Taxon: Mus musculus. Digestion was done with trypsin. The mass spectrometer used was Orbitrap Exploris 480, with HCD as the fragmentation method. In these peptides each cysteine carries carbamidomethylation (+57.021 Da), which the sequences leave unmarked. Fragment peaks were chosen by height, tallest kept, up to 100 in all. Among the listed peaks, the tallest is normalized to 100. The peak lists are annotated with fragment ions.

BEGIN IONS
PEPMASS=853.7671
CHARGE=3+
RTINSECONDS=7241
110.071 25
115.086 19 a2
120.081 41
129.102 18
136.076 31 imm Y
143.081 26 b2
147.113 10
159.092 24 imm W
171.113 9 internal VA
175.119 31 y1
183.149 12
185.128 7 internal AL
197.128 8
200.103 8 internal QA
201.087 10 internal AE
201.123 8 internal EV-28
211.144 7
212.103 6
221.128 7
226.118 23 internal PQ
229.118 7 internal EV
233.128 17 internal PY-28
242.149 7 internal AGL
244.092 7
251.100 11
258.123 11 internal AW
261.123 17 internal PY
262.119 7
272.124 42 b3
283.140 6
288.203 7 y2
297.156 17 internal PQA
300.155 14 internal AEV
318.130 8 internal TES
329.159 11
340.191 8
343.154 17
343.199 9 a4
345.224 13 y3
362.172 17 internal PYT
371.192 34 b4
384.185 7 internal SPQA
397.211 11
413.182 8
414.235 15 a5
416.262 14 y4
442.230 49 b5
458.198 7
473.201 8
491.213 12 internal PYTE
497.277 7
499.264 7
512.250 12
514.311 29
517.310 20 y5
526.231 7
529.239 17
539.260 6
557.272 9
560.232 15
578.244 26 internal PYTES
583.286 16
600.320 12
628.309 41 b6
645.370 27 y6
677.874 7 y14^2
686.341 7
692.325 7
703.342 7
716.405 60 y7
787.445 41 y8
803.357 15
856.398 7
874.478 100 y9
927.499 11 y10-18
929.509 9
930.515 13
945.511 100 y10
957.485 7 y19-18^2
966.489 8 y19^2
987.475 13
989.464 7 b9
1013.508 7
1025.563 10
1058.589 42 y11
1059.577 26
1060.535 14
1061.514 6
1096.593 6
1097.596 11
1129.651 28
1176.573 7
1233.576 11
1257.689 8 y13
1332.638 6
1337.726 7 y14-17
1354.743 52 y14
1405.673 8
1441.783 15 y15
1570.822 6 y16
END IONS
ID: AAEVAWPYTESPQALASAAQTAGLR
Assignment confidence: 0.99
Competing matches: none found
Mods: none; Formula: C113H175N31O37; Calculated monoisotopic mass: 2558.2765 Da; Backbone bonds with an ion: 20 of 24; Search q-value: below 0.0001; Organism: Mus musculus; Measured neutral mass: 2558.279 Da; Order taken from the database: P7-T9, Q13-A14